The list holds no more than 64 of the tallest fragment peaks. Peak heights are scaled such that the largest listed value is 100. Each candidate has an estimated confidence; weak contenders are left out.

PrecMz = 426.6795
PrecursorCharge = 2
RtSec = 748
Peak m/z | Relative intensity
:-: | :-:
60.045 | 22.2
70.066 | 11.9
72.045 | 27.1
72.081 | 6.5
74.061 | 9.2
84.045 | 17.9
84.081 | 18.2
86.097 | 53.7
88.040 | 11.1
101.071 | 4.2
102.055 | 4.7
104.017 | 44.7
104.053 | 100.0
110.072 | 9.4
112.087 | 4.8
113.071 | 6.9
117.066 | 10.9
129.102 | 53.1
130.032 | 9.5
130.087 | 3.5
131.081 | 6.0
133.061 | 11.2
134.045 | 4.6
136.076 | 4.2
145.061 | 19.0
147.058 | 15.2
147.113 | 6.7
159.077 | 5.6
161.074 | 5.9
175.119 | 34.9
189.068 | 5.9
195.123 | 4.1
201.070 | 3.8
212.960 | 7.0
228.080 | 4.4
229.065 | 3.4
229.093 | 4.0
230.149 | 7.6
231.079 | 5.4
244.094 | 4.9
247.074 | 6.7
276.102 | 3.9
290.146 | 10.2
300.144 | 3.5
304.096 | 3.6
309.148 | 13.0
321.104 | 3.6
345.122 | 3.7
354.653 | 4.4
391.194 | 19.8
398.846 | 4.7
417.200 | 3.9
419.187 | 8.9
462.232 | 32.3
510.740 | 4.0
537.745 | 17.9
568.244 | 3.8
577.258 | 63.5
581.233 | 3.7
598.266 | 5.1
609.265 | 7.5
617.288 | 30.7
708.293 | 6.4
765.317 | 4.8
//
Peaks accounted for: 175.119 is y1 +R, 290.146 is y2 +D, 391.194 is y3 +T, 462.232 is y4 +A, 577.258 is y5 +D, 708.293 is y6 +M, 354.653 is y6++, 765.317 is y7 +G, 145.061 is b2 +SG, 276.102 is b3 +M, 60.045 is a1, 117.066 is a2, 304.096 is int(GMD), 74.061 is imm(T), 88.040 is imm(D), 104.053 is imm(M), 112.087 is imm(R-NH3)
First choice: SGMDATDR, confident, 99%
Modifications: none
Calculated mass: 851.3443 Da
Precursor error: +0.1 ppm
Cleavages seen: 7 of 7
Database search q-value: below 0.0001
Protein's organism: Bos taurus
Observed mass: 851.344 Da
Order not shown by the fragments: none

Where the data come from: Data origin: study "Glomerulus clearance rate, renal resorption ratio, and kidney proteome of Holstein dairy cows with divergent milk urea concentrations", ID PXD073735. Source organism: Bos taurus. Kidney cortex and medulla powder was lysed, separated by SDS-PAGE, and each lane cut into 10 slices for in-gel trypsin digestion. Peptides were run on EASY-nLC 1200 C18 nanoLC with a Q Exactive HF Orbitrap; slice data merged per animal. Experimental condition: strain: German Holstein; material: kidney cortex and medulla; medium: total mixed ration, 15% crude protein. Peptides were produced with trypsin as the protease. Instrument | Q Exactive HF.